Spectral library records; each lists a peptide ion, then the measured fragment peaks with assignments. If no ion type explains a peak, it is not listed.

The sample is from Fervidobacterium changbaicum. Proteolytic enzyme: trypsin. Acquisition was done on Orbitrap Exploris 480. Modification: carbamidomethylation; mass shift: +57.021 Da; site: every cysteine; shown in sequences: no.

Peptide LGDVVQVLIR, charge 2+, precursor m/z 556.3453
[143.118,13] [a2]
[158.093,2] [y1-NH3]
[171.113,22] [b2]
[171.149,10] [internal-VV-CO]
[175.119,23] [y1]
[185.165,2] [internal-VL-CO]
[187.108,20] [internal-DV-CO]
[199.144,5] [internal-VV]
[213.159,4] [internal-VL]
[215.103,7] [internal-DV]
[228.135,9] [internal-VQ]
[271.177,4] [y2-NH3]
[272.125,10] [internal-GDV]
[286.140,84] [b3]
[288.204,11] [y2]
[314.171,2] [internal-DVV]
[327.204,5] [internal-VVQ]
[341.220,2] [internal-QVL]
[357.215,30] [a4]
[364.242,2] [y6++]
[371.190,6] [internal-GDVV]
[384.259,3] [y3-NH3]
[385.208,16] [b4]
[401.288,16] [y3]
[456.283,4] [a5]
[484.278,3] [b5]
[500.355,28] [y4]
[611.390,8] [y5-NH3]
[628.414,79] [y5]
[710.458,2] [y6-NH3]
[727.483,100] [y6]
[826.550,27] [y7]
[941.578,33] [y8]
[981.580,3] [y9-NH3]
[998.599,65] [y9]
Match confidence: 99%

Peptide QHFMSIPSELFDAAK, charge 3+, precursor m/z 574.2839
[120.081,68] [imm(F)]
[129.102,46] [y1-H2O]
[130.086,20] [y1-NH3]
[147.113,42] [y1]
[157.098,39] [internal-PS-CO]
[167.081,20] [internal-PS-H2O]
[183.149,73] [internal-IP-CO]
[185.092,36] [internal-PS]
[201.124,34] [y2-NH3]
[211.145,28] [internal-IP]
[218.149,19] [y2]
[248.112,37] [b2-H2O]
[249.097,58] [b2-NH3]
[263.102,10] [internal-FD]
[266.123,52] [b2]
[285.135,8] [internal-HF]
[289.187,39] [y3]
[296.123,22] [internal-PSE-H2O]
[307.130,10] [b5-H2O++]
[314.134,30] [internal-PSE]
[330.166,15] [internal-SEL]
[334.139,16] [internal-FDA]
[376.187,13] [internal-LFD]
[395.183,15] [b3-H2O]
[396.164,39] [b3-NH3]
[404.214,28] [y4]
[413.196,36] [b3]
[427.217,13] [internal-IPSE]
[480.243,9] [y9-H2O++]
[489.250,70] [y9++]
[526.221,18] [b4-H2O]
[527.212,19] [b4-NH3]
[544.234,13] [b4]
[551.281,54] [y5]
[603.266,8] [a5]
[613.250,54] [b5-H2O]
[631.265,33] [b5]
[664.366,47] [y6]
[689.314,19] [internal-PSELFD]
[716.354,15] [a6]
[726.341,36] [b6-H2O]
[744.350,23] [b6]
[775.398,10] [y7-H2O]
[793.407,45] [y7]
[880.439,100] [y8]
[959.485,16] [y9-H2O]
[977.490,73] [y9]
Match confidence: 99%

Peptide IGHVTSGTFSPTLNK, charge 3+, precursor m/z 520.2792
[120.081,100] [imm(F)]
[129.102,26] [y1-H2O]
[130.086,9] [y1-NH3]
[143.118,3] [a2]
[147.113,13] [y1]
[171.113,5] [b2]
[173.129,3] [internal-VT-CO]
[181.097,5] [internal-PT-H2O]
[185.091,5] [internal-SP]
[187.143,4] [internal-TL-CO]
[195.087,5] [internal-GH]
[197.128,3] [internal-TL-H2O]
[199.107,4] [internal-PT]
[200.139,5] [internal-LN-CO]
[201.124,4] [internal-VT]
[207.112,9] [internal-FS-CO]
[209.139,2] [internal-HV-CO]
[215.139,3] [internal-TL]
[228.133,3] [internal-LN]
[235.107,6] [internal-FS]
[237.133,4] [internal-HV]
[244.129,3] [y2-NH3]
[261.155,18] [y2]
[286.673,26] [y5++]
[308.170,15] [b3]
[312.191,3] [internal-PTL]
[321.185,3] [y6-H2O++]
[330.191,2] [y6++]
[374.241,10] [y3]
[377.194,3] [b8++]
[379.247,3] [a4]
[395.202,3] [internal-GHVT]
[399.220,3] [internal-SPTL]
[407.245,9] [b4]
[426.233,4] [internal-PTLN]
[475.286,11] [y4]
[490.278,3] [b5-H2O]
[494.243,2] [b10++]
[508.288,5] [b5]
[554.323,3] [y5-H2O]
[572.338,41] [y5]
[634.335,4] [b7-H2O]
[652.340,7] [b7]
[659.372,22] [y6]
[725.389,6] [a8]
[735.377,18] [b8-H2O]
[753.385,12] [b8]
[806.437,5] [y7]
[882.445,4] [b9-H2O]
[969.473,3] [b10-H2O]
Match confidence: 99%

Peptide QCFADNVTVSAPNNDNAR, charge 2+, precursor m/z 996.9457
[175.119,11] [y1]
[272.069,22] [b2-NH3]
[289.097,17] [b2]
[360.199,29] [y3]
[419.139,27] [b3-NH3]
[490.172,14] [b4-NH3]
[800.362,78] [y7]
[818.316,32] [b7-NH3]
[871.392,24] [y8]
[958.433,77] [y9]
[1057.505,27] [y10]
[1158.539,100] [y11]
[1257.617,12] [y12]
[1354.636,12] [y13-NH3]
[1371.674,18] [y13]
[1704.776,15] [y16]
Match confidence: 99%

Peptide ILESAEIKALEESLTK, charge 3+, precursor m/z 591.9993
[129.102,61] [y1-H2O]
[130.086,14] [y1-NH3]
[147.113,30] [y1]
[199.180,100] [a2]
[227.175,44] [b2]
[248.161,27] [y2]
[288.117,13] [internal-ESA]
[343.233,7] [y3-H2O]
[417.160,13] [internal-ESAE]
[448.278,10] [y4]
[509.790,9] [y9++]
[577.324,11] [y5]
[630.853,9] [y11++]
[643.330,11] [b6]
[706.362,9] [y6]
[709.891,22] [y13++]
[765.411,18] [y14-H2O++]
[765.916,20] [y14-H2O++ M+1]
[774.408,60] [y14++]
[830.954,46] [y15++]
[887.501,10] [precursor++]
[890.481,41] [y8]
[1018.580,30] [y9]
Match confidence: 99%

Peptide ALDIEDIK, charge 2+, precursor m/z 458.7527
[129.102,24] [y1-H2O]
[130.086,9] [y1-NH3]
[147.112,19] [y1]
[157.133,100] [a2]
[185.128,25] [b2]
[242.187,2] [y2-H2O]
[245.076,4] [internal-ED]
[260.196,29] [y2]
[300.155,10] [b3]
[358.159,13] [internal-DIE]
[375.223,8] [y3]
[473.187,25] [internal-DIED]
[486.255,4] [y4-H2O]
[504.262,11] [y4]
[617.349,20] [y5]
[732.375,58] [y6]
[845.455,5] [y7]
Match confidence: 99%